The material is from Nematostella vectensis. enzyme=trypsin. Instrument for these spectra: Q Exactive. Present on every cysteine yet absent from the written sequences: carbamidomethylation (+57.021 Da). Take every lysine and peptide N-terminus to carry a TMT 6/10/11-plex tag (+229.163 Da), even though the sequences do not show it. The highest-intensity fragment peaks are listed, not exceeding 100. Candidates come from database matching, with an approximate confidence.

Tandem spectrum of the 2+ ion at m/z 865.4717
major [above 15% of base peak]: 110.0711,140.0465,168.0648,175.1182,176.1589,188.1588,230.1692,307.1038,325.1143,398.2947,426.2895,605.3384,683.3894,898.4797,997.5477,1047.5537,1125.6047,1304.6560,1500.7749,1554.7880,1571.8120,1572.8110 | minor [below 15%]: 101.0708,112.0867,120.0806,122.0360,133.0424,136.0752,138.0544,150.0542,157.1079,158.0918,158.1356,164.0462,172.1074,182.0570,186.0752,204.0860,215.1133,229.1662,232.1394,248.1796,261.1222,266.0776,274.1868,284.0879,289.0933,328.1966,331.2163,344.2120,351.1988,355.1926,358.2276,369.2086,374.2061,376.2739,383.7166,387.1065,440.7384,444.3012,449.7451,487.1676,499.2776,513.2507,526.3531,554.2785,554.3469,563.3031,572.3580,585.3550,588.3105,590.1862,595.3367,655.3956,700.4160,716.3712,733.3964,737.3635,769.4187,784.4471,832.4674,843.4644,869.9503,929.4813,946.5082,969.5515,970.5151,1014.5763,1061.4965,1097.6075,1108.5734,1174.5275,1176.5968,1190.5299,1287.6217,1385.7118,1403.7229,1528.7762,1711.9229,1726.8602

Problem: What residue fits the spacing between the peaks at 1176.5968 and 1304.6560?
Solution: It works out to 128.0592, which fits glutamine (Q) (residue mass 128.0586).

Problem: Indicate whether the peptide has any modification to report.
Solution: Nope.

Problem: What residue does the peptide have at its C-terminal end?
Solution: Arginine, symbol R.

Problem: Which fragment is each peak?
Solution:
175.1182 → y1 +R
232.1394 → y2 +G
605.3384 → y5 +PYI
733.3964 → y6 +Q
832.4674 → y7 +V
946.5082 → y8 +N
1047.5537 → y9 +T
1176.5968 → y10 +E
1304.6560 → y11 +Q
1403.7229 → y12 +V
426.2895 → b2 +PV
554.3469 → b3 +Q
683.3894 → b4 +E
898.4797 → b6 +TN
997.5477 → b7 +V
1125.6047 → b8 +Q
1385.7118 → b10 +PY
157.1079 → y1-18
158.0918 → y1-17
215.1133 → y2-17
328.1966 → y3-17
588.3105 → y5-17
716.3712 → y6-17
929.4813 → y8-17
1287.6217 → y11-17
1108.5734 → b8-17
398.2947 → a2
526.3531 → a3
655.3956 → a4
969.5515 → a7
1097.6075 → a8
374.2061 → PYI internal
101.0708 → immonium Q
112.0867 → immonium R-17
136.0752 → immonium Y
230.1692 → whole tag

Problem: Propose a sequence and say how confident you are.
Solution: PVQETNVQPYIGR, 0.99

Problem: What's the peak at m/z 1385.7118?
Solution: m/z 1385.7118 is b10: the first 10 residues (PVQETNVQPY), charge 1+.

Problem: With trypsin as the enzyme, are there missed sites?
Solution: No missed cleavages.

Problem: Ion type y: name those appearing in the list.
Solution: y1, y2, y5, y6, y7, y8, y9, y10, y11 and y12.

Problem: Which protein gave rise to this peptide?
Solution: Collagen IV NC1 domain-containing protein (V9GW22), residues 1593 to 1605; the same sequence is also encoded elsewhere (other genes: 1).